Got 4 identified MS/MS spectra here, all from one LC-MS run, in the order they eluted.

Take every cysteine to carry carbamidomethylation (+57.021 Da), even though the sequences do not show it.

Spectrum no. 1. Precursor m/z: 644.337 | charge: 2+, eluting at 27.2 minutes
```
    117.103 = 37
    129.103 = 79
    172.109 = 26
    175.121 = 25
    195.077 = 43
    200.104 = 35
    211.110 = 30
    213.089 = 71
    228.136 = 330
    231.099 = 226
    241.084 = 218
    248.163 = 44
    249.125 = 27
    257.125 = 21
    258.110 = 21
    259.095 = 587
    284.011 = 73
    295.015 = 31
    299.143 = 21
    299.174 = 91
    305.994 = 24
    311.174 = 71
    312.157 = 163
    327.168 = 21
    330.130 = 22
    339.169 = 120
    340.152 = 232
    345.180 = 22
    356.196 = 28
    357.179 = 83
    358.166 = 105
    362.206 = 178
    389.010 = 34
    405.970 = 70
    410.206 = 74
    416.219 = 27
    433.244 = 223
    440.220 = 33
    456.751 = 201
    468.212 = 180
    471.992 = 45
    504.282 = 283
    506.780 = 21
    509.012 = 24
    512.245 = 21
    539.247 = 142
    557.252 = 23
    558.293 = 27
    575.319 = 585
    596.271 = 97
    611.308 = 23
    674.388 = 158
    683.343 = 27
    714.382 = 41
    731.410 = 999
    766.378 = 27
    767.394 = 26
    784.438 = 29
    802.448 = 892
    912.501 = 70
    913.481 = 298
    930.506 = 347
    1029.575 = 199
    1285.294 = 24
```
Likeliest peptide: EEVQAGVAAANTK
Match probability: 99%
Lower-ranked matches: nothing close
Monoisotopic mass: 1286.6466 Da | Backbone bonds with an ion: 10 of 12 | From protein: Ras GTPase-activating-like protein IQGAP3 (IQGAP3, Q86VI3) | Location: 358-370 | Species: Homo sapiens
Peak identities:
| m/z | ion |
|---|---|
| 129.10 | y1-H2O |
| 172.11 | int(QA-CO) |
| 200.10 | int(QA) |
| 228.14 | int(VQ) |
| 231.10 | a2 |
| 241.08 | b2-H2O |
| 248.16 | y2 |
| 257.13 | int(QAG) |
| 259.10 | b2 |
| 299.17 | int(VQA) |
| 339.17 | int(EVQ-H2O) |
| 340.15 | b3-H2O |
| 345.18 | y3-NH3 |
| 356.20 | int(VQAG) |
| 357.18 | int(EVQ) |
| 358.17 | b3 |
| 362.21 | y3 |
| 416.22 | y4-NH3 |
| 433.24 | y4 |
| 456.75 | y10-H2O++ |
| 468.21 | b4-H2O |
| 504.28 | y5 |
| 506.78 | y11-NH3++ |
| 539.25 | b5-H2O |
| 558.29 | y6-NH3 |
| 575.32 | y6 |
| 596.27 | b6-H2O |
| 674.39 | y7 |
| 714.38 | y8-NH3 |
| 731.41 | y8 |
| 766.38 | b8-H2O |
| 784.44 | y9-H2O |
| 802.45 | y9 |
| 912.50 | y10-H2O |
| 913.48 | y10-NH3 |
| 930.51 | y10 |
| 1029.58 | y11 |

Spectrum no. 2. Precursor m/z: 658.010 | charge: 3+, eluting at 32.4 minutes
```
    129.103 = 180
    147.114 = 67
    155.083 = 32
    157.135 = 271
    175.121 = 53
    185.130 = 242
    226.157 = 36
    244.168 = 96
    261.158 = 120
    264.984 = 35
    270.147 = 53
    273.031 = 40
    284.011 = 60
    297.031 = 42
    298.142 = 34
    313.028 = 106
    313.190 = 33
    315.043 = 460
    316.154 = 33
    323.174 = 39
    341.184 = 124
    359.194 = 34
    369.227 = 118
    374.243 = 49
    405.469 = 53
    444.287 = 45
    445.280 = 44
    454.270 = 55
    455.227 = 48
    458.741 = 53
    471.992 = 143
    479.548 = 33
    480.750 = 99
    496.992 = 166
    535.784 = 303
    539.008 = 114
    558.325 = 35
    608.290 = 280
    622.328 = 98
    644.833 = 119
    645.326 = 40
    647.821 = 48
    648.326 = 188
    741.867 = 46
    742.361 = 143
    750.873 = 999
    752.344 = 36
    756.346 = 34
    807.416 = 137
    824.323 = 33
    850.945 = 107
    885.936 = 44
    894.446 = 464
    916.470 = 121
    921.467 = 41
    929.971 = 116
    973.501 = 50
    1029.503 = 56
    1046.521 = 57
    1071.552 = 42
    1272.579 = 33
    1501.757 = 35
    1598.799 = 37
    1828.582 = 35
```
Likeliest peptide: LASSLPDNKQEENTALNK
Match probability: 99%
Lower-ranked matches: nothing close
Monoisotopic mass: 1970.9909 Da | Backbone bonds with an ion: 10 of 17 | From protein: Centrosome-associated protein 350 (CEP350, Q5VT06) | Location: 504-521 | Species: Homo sapiens
Peak identities:
| m/z | ion |
|---|---|
| 129.10 | y1-H2O |
| 147.11 | y1 |
| 157.14 | a2 |
| 185.13 | b2 |
| 244.17 | a3 |
| 261.16 | y2 |
| 341.18 | b4-H2O |
| 359.19 | b4 |
| 374.24 | y3 |
| 445.28 | y4 |
| 454.27 | b5-H2O |
| 455.23 | int(PDNK) |
| 644.83 | y11++ |
| 647.82 | b12-H2O++ |
| 741.87 | y13-H2O++ |
| 742.36 | y13-NH3++ |
| 750.87 | y13++ |
| 807.42 | y14++ |
| 885.94 | y16-NH3++ |
| 894.45 | y16++ |
| 929.97 | y17++ |
| 1046.52 | y9 |

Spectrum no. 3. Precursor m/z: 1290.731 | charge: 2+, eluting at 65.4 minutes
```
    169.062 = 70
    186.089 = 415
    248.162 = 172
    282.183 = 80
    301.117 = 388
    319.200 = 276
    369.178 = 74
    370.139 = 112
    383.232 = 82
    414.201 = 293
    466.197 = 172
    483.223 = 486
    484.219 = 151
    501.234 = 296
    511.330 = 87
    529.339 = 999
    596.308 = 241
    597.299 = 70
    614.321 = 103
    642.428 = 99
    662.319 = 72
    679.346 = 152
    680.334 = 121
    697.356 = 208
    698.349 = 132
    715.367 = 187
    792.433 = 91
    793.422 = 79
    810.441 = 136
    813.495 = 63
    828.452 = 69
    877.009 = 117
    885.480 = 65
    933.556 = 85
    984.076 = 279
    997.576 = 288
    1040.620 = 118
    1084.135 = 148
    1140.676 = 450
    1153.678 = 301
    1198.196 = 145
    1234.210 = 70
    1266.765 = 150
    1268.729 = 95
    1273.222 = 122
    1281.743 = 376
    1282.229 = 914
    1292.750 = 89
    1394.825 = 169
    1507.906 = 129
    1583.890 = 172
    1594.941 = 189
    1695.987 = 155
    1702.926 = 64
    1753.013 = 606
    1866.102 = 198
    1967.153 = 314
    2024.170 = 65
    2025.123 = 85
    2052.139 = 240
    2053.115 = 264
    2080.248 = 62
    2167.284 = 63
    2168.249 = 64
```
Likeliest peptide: NADLSITLGTSLQIRPSGNLPLATK
Match probability: 99%
Lower-ranked matches: nothing close
Monoisotopic mass: 2579.4283 Da | Backbone bonds with an ion: 19 of 24 | From protein: NAD-dependent protein deacylase sirtuin-6 (SIRT6, Q8N6T7) | Location: 206-230 | Species: Homo sapiens
Peak identities:
| m/z | ion |
|---|---|
| 169.06 | b2-NH3 |
| 186.09 | b2 |
| 248.16 | y2 |
| 282.18 | int(PLA) |
| 301.12 | b3 |
| 319.20 | y3 |
| 383.23 | int(PLAT) |
| 414.20 | b4 |
| 483.22 | b5-H2O |
| 501.23 | b5 |
| 511.33 | y5-H2O |
| 529.34 | y5 |
| 596.31 | b6-H2O |
| 597.30 | b6-NH3 |
| 614.32 | b6 |
| 642.43 | y6 |
| 697.36 | b7-H2O |
| 715.37 | b7 |
| 810.44 | b8-H2O |
| 813.50 | y8 |
| 828.45 | b8 |
| 877.01 | y17++ |
| 885.48 | b9 |
| 933.56 | y18++ |
| 984.08 | y19++ |
| 997.58 | y10 |
| 1040.62 | y20++ |
| 1084.14 | y21++ |
| 1140.68 | y22++ |
| 1153.68 | y11 |
| 1198.20 | y23++ |
| 1266.77 | y12 |
| 1282.23 | precursor-NH3++ |
| 1394.83 | y13 |
| 1507.91 | y14 |
| 1583.89 | b15 |
| 1594.94 | y15 |
| 1695.99 | y16 |
| 1753.01 | y17 |
| 1866.10 | y18 |
| 1967.15 | y19 |
| 2052.14 | b20 |
| 2080.25 | y20 |

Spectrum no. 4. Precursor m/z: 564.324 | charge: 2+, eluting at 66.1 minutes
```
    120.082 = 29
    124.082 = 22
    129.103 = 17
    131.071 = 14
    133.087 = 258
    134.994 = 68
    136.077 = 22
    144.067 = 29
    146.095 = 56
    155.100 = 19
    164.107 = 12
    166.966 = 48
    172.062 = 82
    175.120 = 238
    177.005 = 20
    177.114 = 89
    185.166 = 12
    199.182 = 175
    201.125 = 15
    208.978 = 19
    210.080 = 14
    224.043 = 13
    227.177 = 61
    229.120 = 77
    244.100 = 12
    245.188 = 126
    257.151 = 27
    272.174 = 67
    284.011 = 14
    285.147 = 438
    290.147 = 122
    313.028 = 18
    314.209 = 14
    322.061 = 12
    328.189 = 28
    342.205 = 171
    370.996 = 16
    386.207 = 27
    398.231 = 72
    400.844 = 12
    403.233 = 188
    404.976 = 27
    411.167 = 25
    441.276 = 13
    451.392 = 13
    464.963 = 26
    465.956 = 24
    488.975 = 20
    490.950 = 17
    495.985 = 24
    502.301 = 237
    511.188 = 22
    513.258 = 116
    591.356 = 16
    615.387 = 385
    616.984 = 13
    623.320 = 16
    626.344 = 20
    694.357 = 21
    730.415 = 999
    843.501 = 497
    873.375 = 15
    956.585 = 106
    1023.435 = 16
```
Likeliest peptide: [Acetyl]-EIIDLVLDR
Match probability: 99%
Lower-ranked matches: nothing close
Monoisotopic mass: 1126.6234 Da | Backbone bonds with an ion: 8 of 8
Peak identities:
| m/z | ion |
|---|---|
| 144.07 | a1 |
| 172.06 | b1 |
| 175.12 | y1 |
| 199.18 | int(II-CO) |
| 201.13 | int(ID-CO) |
| 227.18 | int(II) |
| 229.12 | int(ID) |
| 257.15 | a2 |
| 285.15 | b2 |
| 290.15 | y2 |
| 328.19 | int(DLV) |
| 342.21 | int(IID) |
| 386.21 | y3-NH3 |
| 398.23 | b3 |
| 403.23 | y3 |
| 441.28 | int(IDLV) |
| 502.30 | y4 |
| 513.26 | b4 |
| 615.39 | y5 |
| 626.34 | b5 |
| 730.42 | y6 |
| 843.50 | y7 |
| 956.59 | y8 |

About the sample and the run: The sample is from Homo sapiens. The proteins had been digested by trypsin. Fragmentation: HCD.